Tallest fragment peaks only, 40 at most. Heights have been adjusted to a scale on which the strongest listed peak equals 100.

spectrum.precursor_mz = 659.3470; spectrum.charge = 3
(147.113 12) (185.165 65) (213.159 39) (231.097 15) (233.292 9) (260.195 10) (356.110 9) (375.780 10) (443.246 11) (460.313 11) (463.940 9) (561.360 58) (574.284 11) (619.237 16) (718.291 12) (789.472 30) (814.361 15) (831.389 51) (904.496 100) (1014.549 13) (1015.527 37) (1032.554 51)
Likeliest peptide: VITEMQELQDEVTSLLK
Certainty: very strong, 99%
Lower-ranked matches: nothing close
Calculated monoisotopic mass: 1975.0184 Da
Precursor error: +0.4 ppm
Bonds covered: 11 of 16
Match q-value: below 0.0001
Precursor neutral mass: 1975.019 Da
Order taken from the database: V1-I2, T3-E4, Q6-E7, E11-V12, S14-L15
Peak labels: y1 147.113 | a2 185.165 | b2 213.159 | int TE 231.097 | y2 260.195 | b4 443.246 | y4 460.313 | y5 561.360 | b5 574.284 | y7 789.472 | b7-17 814.361 | b7 831.389 | y8 904.496 | y9-18 1014.549 | y9-17 1015.527 | y9 1032.554

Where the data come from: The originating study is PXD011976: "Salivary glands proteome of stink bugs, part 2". The sample under study is from Nezara viridula. Conditions of this sample: material: salivary glands; sex and stage: mature female; extract: soluble protein extract, trypsin digest. Proteins were cut into peptides with trypsin. Instrument used: Q Exactive Plus.